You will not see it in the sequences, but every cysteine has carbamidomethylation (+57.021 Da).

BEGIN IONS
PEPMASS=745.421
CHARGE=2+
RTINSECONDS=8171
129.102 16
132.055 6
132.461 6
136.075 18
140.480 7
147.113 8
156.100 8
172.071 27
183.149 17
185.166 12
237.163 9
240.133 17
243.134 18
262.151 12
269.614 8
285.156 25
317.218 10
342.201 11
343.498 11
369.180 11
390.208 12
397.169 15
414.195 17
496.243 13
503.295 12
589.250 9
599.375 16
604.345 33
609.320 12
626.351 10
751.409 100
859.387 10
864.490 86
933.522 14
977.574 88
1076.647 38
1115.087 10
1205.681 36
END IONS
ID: GNLEVLLFTIQSR
Probability correct: 0.99
Monoisotopic mass: 1488.8300 Da; Matched intensity: 72%; Protein match: Spectrin beta chain, erythrocytic (SPTB, P11277); Position in protein: 360-372
Labelled peaks:
262.151 y2
390.208 y3
503.295 y4
604.345 y5
751.409 y6
864.490 y7
977.574 y8
1076.647 y9
1205.681 y10
172.071 b2
285.156 b3
414.195 b4
626.351 b6
397.169 b4-NH3
496.243 b5-NH3
609.320 b6-NH3
243.134 int. LE
342.201 int. LEV

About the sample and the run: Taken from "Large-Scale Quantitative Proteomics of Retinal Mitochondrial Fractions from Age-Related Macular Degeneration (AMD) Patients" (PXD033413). Source organism: Homo sapiens. Conditions of this sample: material: retinal pigment epithelium, organelle-enriched fraction; clinical group: early AMD (Minnesota Grading System stage 2). The protein sample was treated with trypsin for digestion. Mass spectrometer: Orbitrap Fusion Lumos.